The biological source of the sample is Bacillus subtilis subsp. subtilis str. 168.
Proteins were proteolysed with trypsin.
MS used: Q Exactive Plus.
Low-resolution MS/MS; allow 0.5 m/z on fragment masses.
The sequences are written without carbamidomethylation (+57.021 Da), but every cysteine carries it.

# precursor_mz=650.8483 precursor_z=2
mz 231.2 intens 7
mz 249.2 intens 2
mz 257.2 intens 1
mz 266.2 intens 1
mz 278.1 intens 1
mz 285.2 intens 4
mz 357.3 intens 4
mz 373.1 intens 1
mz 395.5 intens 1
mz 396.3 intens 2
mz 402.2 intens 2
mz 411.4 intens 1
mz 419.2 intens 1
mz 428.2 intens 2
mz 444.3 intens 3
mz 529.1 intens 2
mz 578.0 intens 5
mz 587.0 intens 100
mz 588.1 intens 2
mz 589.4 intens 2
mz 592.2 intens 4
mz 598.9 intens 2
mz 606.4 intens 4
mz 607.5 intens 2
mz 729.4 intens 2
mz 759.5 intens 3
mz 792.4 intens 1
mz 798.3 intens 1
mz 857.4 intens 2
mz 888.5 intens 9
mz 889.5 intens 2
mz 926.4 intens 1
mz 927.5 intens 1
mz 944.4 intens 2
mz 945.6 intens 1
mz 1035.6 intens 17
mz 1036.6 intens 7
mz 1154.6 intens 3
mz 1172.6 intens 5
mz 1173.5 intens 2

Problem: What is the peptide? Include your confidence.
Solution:
1) KHFEDTVSPIK 0.99

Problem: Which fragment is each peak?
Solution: 249.2 (b2-NH3) | 266.2 (b2) | 357.3 (y3) | 396.3 (b3-NH3) | 444.3 (y4) | 587.0 (y10++) | 759.5 (y7) | 857.4 (b7) | 888.5 (y8) | 889.5 (y8 isotope) | 926.4 (b8-H2O) | 944.4 (b8) | 945.6 (b8 isotope) | 1035.6 (y9) | 1036.6 (y9 isotope) | 1172.6 (y10) | 1173.5 (y10 isotope)

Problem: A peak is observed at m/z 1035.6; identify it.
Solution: The signal at m/z 1035.6 is annotated y9: the last 9 residues (FEDTVSPIK), charge 1+.

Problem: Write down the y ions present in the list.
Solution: y3, y4, y7, y8, y9 and y10.

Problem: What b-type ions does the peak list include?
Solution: b2, b7 and b8.